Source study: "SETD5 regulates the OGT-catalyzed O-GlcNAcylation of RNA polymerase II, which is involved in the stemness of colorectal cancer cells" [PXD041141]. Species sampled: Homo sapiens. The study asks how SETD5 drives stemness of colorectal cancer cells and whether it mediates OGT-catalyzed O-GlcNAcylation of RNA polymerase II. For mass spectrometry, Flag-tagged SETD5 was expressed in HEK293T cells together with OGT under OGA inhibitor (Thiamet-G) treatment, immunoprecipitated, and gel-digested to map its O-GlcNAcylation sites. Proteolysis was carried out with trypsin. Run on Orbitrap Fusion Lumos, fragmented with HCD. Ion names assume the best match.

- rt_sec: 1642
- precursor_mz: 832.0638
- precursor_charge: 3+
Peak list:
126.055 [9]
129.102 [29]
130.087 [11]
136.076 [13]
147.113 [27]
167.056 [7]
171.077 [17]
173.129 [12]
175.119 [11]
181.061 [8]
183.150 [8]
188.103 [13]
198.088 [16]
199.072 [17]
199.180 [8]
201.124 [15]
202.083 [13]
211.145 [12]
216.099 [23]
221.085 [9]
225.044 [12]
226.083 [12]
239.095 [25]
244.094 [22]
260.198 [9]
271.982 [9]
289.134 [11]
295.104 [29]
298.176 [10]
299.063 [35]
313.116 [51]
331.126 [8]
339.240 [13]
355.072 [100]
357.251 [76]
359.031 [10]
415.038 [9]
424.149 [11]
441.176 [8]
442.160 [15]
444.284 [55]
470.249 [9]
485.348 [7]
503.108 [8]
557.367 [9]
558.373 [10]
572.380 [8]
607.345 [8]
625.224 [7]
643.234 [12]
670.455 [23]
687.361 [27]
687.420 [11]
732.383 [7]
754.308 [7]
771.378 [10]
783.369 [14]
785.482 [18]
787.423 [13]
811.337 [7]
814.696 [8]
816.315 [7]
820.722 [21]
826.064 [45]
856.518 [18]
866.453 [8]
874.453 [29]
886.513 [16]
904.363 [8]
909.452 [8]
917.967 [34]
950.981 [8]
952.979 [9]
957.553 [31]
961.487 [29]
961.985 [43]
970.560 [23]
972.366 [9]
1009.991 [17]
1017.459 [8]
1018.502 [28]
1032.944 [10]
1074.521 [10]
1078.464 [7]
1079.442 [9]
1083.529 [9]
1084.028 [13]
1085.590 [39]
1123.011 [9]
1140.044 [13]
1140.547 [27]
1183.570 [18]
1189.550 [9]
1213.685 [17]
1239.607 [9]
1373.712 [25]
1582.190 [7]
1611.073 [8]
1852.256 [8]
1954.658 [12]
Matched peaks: 129.102: y1-H2O, 130.087: y1-NH3, 147.113: y1, 173.129: internal SI-CO, 183.150: internal PL-CO, 188.103: a2, 198.088: b2-H2O, 199.072: b2-NH3, 201.124: internal SI, 202.083: internal SN, 211.145: internal PL, 216.099: b2, 226.083: internal NE-H2O, 244.094: internal NE, 260.198: y2, 289.134: internal C(cam)K, 298.176: internal LSP, 313.116: b3-NH3, 331.126: internal SNE, 339.240: y3-H2O, 357.251: y3, 441.176: b4-H2O, 442.160: b4-NH3, 444.284: y4, 557.367: y5, 607.345: y11++, 643.234: b6-NH3, 670.455: y6, 687.361: y12++, 754.308: b14-NH3++, 785.482: y7, 787.423: y14++, 816.315: b8-H2O, 826.064: p-H2O+++, 856.518: y8, 874.453: y16++, 904.363: b17-NH3++, 909.452: y17-NH3++, 917.967: y17++, 952.979: y18-NH3++, 961.487: y18++, 961.985: y18++ 13C, 970.560: y9, 1009.991: y19-NH3++, 1018.502: y19++, 1074.521: y20-NH3++, 1085.590: y10, 1140.044: y21++, 1140.547: y21++ 13C, 1183.570: y22++, 1213.685: y11, 1373.712: y12
Suggested sequence: QSNENSSSSSIC(cam)KDNADLLSPLK
Conf.: firm
Could also be: none in contention
PTMs: carbamidomethylation on C12
Precursor mass error: +1.7 ppm
Backbone bonds with an ion: 19 of 22
From protein: Histone-lysine N-methyltransferase SETD5 (SETD5, Q9C0A6)
Residues: 810-832
Species: Homo sapiens
Neutral mass: 2493.170 Da